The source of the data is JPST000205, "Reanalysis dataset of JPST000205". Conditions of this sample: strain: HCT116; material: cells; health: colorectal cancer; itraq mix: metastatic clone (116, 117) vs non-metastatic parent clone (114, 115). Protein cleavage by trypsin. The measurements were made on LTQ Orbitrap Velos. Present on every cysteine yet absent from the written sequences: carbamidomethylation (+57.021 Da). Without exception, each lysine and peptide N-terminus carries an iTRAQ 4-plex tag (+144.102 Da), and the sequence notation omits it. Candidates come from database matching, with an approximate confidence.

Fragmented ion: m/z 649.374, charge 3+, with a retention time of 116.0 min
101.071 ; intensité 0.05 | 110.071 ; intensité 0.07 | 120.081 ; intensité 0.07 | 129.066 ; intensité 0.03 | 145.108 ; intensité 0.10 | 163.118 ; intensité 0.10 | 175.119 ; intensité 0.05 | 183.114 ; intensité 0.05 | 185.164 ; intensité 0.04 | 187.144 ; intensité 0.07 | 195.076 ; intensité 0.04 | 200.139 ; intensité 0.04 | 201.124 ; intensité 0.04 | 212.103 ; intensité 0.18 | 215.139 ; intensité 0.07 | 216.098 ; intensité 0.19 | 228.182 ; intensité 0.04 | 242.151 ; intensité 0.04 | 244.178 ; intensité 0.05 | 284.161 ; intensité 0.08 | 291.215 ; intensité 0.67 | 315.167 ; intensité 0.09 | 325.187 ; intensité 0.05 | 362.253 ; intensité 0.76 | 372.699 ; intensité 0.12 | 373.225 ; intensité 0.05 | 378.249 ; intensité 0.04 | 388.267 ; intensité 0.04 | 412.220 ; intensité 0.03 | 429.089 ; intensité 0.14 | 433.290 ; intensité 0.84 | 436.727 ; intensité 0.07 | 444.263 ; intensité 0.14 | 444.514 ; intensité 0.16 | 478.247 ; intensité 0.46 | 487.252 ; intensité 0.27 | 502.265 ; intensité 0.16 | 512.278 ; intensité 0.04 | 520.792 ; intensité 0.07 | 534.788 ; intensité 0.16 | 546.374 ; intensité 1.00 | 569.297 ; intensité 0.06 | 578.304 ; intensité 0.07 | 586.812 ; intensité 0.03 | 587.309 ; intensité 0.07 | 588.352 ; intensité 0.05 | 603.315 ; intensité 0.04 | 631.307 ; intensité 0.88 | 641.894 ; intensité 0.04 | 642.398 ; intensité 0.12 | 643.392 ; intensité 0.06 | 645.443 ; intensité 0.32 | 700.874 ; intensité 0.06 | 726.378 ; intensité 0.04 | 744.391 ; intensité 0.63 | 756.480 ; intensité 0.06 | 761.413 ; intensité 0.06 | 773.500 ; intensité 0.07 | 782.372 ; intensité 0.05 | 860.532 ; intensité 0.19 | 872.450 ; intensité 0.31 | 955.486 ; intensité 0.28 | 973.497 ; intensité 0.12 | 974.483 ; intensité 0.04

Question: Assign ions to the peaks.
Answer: 291.22 (y1), 362.25 (y2), 433.29 (y3), 546.37 (y4), 645.44 (y5), 773.50 (y6), 860.53 (y7), 244.18 (b1), 373.23 (b2), 502.27 (b3), 631.31 (b4), 744.39 (b5), 872.45 (b6), 973.50 (b7), 756.48 (y6-NH3), 726.38 (b5-H2O), 955.49 (b7-H2O), 603.32 (a4), 183.11 (internal LS-H2O), 187.14 (internal TL-CO), 201.12 (internal LS), 215.14 (internal TL), 216.10 (internal SQ), 242.15 (internal IQ), 315.17 (internal SQV), 101.07 (Imm-Q)

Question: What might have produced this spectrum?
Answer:
#1 VEEEIQTLSQVLAAK (confidence 0.99)

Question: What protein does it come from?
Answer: Tumor protein D52 (TPD52, P55327), residues 86 to 100.